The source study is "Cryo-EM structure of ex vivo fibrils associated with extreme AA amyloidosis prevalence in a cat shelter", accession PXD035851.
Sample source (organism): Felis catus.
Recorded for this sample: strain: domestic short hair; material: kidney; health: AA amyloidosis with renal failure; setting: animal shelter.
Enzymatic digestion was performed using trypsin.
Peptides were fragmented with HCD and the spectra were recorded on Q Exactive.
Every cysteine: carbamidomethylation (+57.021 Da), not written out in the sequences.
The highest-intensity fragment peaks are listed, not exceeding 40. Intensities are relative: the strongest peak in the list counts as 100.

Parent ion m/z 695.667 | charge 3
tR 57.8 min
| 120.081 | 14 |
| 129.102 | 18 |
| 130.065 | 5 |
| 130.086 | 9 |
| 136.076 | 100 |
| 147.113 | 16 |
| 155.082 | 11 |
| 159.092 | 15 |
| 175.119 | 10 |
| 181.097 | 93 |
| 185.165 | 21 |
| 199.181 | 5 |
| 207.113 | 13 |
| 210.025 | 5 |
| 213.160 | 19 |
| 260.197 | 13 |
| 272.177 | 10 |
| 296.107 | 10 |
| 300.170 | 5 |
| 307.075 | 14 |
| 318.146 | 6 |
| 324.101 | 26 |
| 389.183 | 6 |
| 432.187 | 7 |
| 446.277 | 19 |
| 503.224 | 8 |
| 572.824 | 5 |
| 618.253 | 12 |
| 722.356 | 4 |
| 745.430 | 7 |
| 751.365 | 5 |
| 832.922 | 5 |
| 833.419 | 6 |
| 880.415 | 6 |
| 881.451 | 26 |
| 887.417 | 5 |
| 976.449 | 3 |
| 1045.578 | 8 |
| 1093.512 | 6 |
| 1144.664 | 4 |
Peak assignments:
136.076 → Imm-Y
324.101 → b2
881.451 → y15^2+
446.277 → y3
129.102 → y1-H2O
147.113 → y1
159.092 → Imm-W
260.197 → y2
618.253 → int PGYNAD
155.082 → int PG
272.177 → int WI-CO
296.107 → a2
130.086 → y1-NH3
1045.578 → y8
503.224 → int PGYNA
745.430 → y5
432.187 → int PGYN
833.419 → y14^2+ isotope
318.146 → int PGY
572.824 → y9^2+
300.170 → int WI
832.922 → y14^2+
1144.664 → y9
Likeliest peptide: YCPGYNADVGDKWIWLK
Estimated probability: 0.99
Mods: only the fixed ones | Share of listed intensity explained: 60% | Bond coverage: 8 of 16 | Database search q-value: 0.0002 | Protein match: NADH dehydrogenase [ubiquinone] 1 alpha subcomplex subunit 10, mitochondrial (NDUFA10, A0ABI7X5N5) | Position in protein: 439-455 | Species: Felis catus | Order not shown by the fragments: Y1-C2, G4-D8, G10-K12, W13-I14